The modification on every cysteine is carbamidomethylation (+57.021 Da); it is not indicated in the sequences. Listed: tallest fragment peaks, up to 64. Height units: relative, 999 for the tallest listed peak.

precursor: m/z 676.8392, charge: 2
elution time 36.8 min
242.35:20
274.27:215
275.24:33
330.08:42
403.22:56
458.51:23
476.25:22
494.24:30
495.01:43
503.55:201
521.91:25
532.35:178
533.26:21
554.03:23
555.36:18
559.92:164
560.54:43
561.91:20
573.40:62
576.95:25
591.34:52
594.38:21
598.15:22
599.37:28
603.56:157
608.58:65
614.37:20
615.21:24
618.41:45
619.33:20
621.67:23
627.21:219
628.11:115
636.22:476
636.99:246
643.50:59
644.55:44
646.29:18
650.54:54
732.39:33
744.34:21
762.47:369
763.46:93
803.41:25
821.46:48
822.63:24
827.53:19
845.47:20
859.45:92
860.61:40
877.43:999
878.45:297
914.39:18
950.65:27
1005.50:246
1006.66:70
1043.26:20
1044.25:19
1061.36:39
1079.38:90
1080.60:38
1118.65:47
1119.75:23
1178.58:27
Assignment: FSLKDTEEEVR (99%)
Monoisotopic mass: 1351.6620 Da | Intensity explained: 62% | Protein match: Ryanodine receptor 2 (Ryr2, E9Q401) | Protein positions: 3495-3505 | Stretches of unproven order: T6-E7
Assigned peaks: 274.27 (y2) | 403.22 (y3) | 476.25 (b4) | 503.55 (y8^2) | 532.35 (y4) | 533.26 (y4 iso1) | 559.92 (y9^2) | 573.40 (b5-H2O) | 591.34 (b5) | 603.56 (y10^2) | 744.34 (y6-H2O) | 762.47 (y6) | 763.46 (y6 iso1) | 803.41 (b7-H2O) | 821.46 (b7) | 822.63 (b7 iso1) | 859.45 (y7-H2O) | 860.61 (y7-H2O iso1) | 877.43 (y7) | 878.45 (y7 iso1) | 1005.50 (y8) | 1006.66 (y8 iso1) | 1118.65 (y9) | 1119.75 (y9 iso1) | 1178.58 (b10)

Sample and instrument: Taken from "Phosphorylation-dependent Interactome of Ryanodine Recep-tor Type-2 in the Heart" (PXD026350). The origin of the sample is Mus musculus. Digestion of the proteins employed trypsin. For these measurements the instrument was LTQ Orbitrap Discovery and fragmentation was done by CID. Fragments were measured at unit resolution, so match them within 0.5 m/z.